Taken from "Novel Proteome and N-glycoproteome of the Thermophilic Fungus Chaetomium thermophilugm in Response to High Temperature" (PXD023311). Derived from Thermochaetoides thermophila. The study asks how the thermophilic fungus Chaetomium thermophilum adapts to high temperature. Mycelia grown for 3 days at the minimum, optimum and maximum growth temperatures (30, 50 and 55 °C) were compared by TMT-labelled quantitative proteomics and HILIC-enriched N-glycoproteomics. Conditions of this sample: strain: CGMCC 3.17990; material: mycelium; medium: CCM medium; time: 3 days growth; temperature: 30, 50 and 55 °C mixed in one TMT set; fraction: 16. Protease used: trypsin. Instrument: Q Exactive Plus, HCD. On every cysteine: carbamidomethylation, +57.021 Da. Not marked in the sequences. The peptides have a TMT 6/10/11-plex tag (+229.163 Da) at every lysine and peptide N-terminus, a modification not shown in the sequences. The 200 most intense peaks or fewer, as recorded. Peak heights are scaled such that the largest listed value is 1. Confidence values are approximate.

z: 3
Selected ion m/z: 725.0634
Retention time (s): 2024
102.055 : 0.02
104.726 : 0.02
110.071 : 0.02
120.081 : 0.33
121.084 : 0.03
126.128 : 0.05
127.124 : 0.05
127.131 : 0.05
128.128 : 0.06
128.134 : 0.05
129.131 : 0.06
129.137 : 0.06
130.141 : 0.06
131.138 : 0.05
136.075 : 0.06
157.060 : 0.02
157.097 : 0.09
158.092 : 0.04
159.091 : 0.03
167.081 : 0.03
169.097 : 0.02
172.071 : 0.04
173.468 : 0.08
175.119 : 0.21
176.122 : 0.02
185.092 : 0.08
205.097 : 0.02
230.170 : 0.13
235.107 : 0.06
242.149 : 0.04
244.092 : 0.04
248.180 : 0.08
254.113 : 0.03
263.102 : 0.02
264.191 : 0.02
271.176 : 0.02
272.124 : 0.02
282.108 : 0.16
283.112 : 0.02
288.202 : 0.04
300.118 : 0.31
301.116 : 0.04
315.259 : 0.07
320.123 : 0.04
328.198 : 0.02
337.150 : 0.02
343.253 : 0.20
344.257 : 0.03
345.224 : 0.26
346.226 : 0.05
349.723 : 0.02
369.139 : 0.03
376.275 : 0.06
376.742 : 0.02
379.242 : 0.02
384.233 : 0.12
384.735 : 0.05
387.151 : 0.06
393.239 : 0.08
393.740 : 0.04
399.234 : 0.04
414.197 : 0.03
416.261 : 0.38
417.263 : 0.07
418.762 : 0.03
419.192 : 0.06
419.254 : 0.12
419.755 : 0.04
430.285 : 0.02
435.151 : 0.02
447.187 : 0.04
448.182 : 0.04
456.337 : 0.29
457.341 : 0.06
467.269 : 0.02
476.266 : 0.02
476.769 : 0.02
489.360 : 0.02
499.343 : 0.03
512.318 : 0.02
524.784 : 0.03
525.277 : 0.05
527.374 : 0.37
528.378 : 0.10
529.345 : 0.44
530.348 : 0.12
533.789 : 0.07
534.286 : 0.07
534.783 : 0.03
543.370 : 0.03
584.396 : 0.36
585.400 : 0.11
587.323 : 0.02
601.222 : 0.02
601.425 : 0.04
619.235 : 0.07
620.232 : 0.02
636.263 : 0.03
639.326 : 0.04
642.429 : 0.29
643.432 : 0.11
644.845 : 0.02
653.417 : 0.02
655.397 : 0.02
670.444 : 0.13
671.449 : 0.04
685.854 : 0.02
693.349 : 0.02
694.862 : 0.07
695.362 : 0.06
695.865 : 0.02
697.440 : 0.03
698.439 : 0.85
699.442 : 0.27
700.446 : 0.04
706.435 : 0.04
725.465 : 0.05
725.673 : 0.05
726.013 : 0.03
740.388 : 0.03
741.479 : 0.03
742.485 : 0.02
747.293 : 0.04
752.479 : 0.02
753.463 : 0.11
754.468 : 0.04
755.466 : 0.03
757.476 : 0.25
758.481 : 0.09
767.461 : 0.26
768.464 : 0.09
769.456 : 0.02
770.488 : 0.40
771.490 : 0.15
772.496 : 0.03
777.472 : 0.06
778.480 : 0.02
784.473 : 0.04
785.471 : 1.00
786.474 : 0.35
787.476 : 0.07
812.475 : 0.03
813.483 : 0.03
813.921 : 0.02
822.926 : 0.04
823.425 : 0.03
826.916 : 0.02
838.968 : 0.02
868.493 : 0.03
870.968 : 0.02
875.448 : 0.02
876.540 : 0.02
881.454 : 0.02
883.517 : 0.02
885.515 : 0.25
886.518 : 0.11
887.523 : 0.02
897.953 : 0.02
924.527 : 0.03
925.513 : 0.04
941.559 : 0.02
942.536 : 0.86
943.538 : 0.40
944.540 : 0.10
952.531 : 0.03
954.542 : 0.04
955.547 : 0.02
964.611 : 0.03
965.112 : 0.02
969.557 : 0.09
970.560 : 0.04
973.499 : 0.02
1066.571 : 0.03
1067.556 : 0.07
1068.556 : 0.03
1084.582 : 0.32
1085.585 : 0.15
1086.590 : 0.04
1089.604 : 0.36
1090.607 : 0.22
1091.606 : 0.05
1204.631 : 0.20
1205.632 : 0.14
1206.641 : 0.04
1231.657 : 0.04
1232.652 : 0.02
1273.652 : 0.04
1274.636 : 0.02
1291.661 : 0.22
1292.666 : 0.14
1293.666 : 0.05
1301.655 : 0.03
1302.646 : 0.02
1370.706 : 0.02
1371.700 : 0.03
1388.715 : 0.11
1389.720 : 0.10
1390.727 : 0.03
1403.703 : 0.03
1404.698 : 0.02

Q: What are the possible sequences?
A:
1. ILAGNSPSDFGDQLLAGLR, probability 99%

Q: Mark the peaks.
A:
  175.12 y1
  288.20 y2
  345.22 y3
  416.26 y4
  529.35 y5
  642.43 y6
  770.49 y7
  885.52 y8
  942.54 y9
  1089.60 y10
  1204.63 y11
  1291.66 y12
  1388.72 y13
  694.86 y13++
  343.25 b1
  456.34 b2
  527.37 b3
  584.40 b4
  698.44 b5
  785.47 b6
  969.56 b8
  1084.58 b9
  1231.66 b10
  1403.70 b12
  158.09 y1-NH3
  271.18 y2-NH3
  328.20 y3-NH3
  399.23 y4-NH3
  512.32 y5-NH3
  753.46 y7-NH3
  868.49 y8-NH3
  924.53 y9-H2O
  925.51 y9-NH3
  1273.65 y12-H2O
  1274.64 y12-NH3
  1370.71 y13-H2O
  1371.70 y13-NH3
  685.85 y13-H2O++
  767.46 b6-H2O
  952.53 b8-NH3
  1066.57 b9-H2O
  1067.56 b9-NH3
  315.26 a1
  670.44 a5
  757.48 a6
  941.56 a8
  157.10 int SP-CO
  167.08 int SP-H2O
  172.07 int GN
  185.09 int SP
  205.10 int FG
  235.11 int DF-CO
  242.15 int QL
  244.09 int DQ
  254.11 int SPS-H2O
  263.10 int DF
  272.12 int SPS
  282.11 int PSD-H2O
  300.12 int PSD
  301.12 int GDQ
  320.12 int DFG
  387.15 int SPSD
  414.20 int GDQL
  435.15 int DFGD
  447.19 int PSDF
  448.18 int FGDQ
  619.24 int PSDFGD
  120.08 imm. F
  230.17 whole tag
  126.13 reporter
  127.12 reporter
  127.13 reporter
  128.13 reporter
  128.13 reporter
  129.13 reporter
  129.14 reporter
  130.14 reporter
  131.14 reporter
  121.08 imm. F isotope
  176.12 y1 isotope
  283.11 int PSD-H2O isotope
  344.26 b1 isotope
  346.23 y3 isotope
  417.26 y4 isotope
  457.34 b2 isotope
  528.38 b3 isotope
  530.35 y5 isotope
  585.40 b4 isotope
  643.43 y6 isotope
  671.45 a5 isotope
  695.36 y13++ isotope
  695.87 y13++ 2nd isotope
  699.44 b5 isotope
  700.45 b5 2nd isotope
  754.47 y7-NH3 isotope
  755.47 y7-NH3 2nd isotope
  758.48 a6 isotope
  768.46 b6-H2O isotope
  771.49 y7 isotope
  772.50 y7 2nd isotope
  786.47 b6 isotope
  787.48 b6 2nd isotope
  886.52 y8 isotope
  887.52 y8 2nd isotope
  943.54 y9 isotope
  944.54 y9 2nd isotope
  970.56 b8 isotope
  1068.56 b9-NH3 isotope
  1085.59 b9 isotope
  1086.59 b9 2nd isotope
  1090.61 y10 isotope
  1091.61 y10 2nd isotope
  1205.63 y11 isotope
  1206.64 y11 2nd isotope
  1232.65 b10 isotope
  1292.67 y12 isotope
  1293.67 y12 2nd isotope
  1389.72 y13 isotope
  1390.73 y13 2nd isotope
  1404.70 b12 isotope

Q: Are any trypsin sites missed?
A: None present.

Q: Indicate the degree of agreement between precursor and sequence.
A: By calculation the m/z is 725.0653, which means an error of -2.7 ppm.

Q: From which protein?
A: TOG domain-containing protein (CTHT_0033610, G0S5U1, Chaetomium thermophilum), residues 315 to 333.